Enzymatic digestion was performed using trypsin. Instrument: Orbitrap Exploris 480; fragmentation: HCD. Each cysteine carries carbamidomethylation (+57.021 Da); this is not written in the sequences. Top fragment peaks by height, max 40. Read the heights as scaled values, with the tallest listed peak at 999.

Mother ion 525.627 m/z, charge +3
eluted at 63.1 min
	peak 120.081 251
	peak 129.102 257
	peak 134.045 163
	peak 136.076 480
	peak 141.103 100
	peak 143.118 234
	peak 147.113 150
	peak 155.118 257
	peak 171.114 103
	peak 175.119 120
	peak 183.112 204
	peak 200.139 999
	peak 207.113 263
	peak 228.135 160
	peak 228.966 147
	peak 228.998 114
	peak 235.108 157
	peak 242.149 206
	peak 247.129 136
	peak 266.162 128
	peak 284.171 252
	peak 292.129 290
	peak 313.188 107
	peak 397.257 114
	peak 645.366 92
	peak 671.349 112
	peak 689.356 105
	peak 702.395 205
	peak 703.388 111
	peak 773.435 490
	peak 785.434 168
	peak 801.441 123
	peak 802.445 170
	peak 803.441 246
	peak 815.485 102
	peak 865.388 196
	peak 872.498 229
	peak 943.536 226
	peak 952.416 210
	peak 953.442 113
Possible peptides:
#1 NIYAGLAVASAFIHK: 0.99
Calculated mass: 1573.8617 Da; Intensity explained: 67%; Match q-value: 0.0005; Neutral mass: 1573.859 Da
Ions assigned:
mz,ion
120.081,Imm-F
129.102,y1-H2O+
136.076,Imm-Y
143.118,int. GL-CO
147.113,y1+
171.114,int. GL
200.139,a2+
207.113,int. YA-CO
228.135,b2+
235.108,int. YA
242.149,int. AGL
266.162,y2-H2O+
284.171,y2+
292.129,int. YAG
313.188,int. AGLA
397.257,y3+
702.395,y6+
703.388,b7+
773.435,y7+
802.445,b8+
872.498,y8+
943.536,y9+